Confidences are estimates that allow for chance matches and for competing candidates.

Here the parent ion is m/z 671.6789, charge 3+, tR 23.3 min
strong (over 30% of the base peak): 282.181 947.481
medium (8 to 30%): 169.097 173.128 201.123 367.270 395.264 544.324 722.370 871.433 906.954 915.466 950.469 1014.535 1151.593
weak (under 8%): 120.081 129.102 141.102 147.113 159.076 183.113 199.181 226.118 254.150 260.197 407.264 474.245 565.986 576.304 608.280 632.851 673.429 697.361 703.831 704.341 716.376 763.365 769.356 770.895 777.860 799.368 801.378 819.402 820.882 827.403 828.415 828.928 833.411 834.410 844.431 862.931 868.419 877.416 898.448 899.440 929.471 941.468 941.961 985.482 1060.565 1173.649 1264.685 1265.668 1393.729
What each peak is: 147.113 [y1], 260.197 [y2], 407.264 [y3], 544.324 [y4], 716.376 [y6], 844.431 [y7], 915.466 [y8], 1014.535 [y9], 1151.593 [y10], 576.304 [y10++], 1264.685 [y11], 632.851 [y11++], 1393.729 [y12], 697.361 [y12++], 770.895 [y13++], 871.433 [y15++], 906.954 [y16++], 950.469 [y17++], 201.123 [b2], 877.416 [b16++], 129.102 [y1-H2O], 827.403 [y7-NH3], 898.448 [y8-NH3], 819.402 [y14-NH3++], 862.931 [y15-NH3++], 941.468 [y17-H2O++], 941.961 [y17-NH3++], 183.113 [b2-H2O], 254.150 [b3-H2O], 868.419 [b16-H2O++], 173.128 [a2], 120.081 [immonium F]
Rank 1: LSASNFELHVAQGDHFIK
Confidence: confident
Modifications: none
Theoretical neutral mass: 2012.0116 Da
Precursor mass error: +1.6 ppm
Precursor neutral mass: 2012.015 Da
Order taken from the database: S4-N5, G13-D14

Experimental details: The sample was obtained from Homo sapiens. Fragmented by HCD.